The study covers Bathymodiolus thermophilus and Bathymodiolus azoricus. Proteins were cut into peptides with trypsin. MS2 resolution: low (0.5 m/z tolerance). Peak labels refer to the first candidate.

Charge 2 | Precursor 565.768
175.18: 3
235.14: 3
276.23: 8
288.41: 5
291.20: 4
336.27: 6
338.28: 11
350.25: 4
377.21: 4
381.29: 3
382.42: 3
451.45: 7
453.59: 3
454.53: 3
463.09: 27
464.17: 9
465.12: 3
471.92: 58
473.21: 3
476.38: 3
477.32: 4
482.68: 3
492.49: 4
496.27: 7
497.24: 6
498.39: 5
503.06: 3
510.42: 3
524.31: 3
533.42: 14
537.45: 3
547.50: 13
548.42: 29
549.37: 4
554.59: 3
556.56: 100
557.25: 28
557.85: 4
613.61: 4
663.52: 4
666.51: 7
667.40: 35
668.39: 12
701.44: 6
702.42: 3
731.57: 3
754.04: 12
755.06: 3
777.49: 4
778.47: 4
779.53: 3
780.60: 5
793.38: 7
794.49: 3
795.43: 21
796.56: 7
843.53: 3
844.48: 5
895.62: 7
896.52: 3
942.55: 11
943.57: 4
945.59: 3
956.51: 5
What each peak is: 175.18 = y1+ +R, 338.28 = y2+ +Y, 451.45 = y3+ +I, 667.40 = y5+ +TD, 795.43 = y6+ +Q, 942.55 = y7+ +F, 471.92 = y7++, 336.27 = b3+ +GMF, 793.38 = b7+, 956.51 = b8+ +Y, 777.49 = y6-H2O+, 463.09 = y7-H2O++, 548.42 = y4-H2O+ or b5-NH3+, 556.56 = prec-H2O++, 668.39 = y5+ isotope, 794.49 = b7+ isotope, 796.56 = y6+ isotope, 943.57 = y7+ isotope
Assignment: GMFQTDIYR [0.99]
Modifications: none
Calculated mass: 1129.5226 Da
Matched intensity: 59%
Cleavages seen: 6 of 8
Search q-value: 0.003
Precursor neutral mass: 1129.521 Da
Order not fixed by the main ion series: G1-M2, T5-D6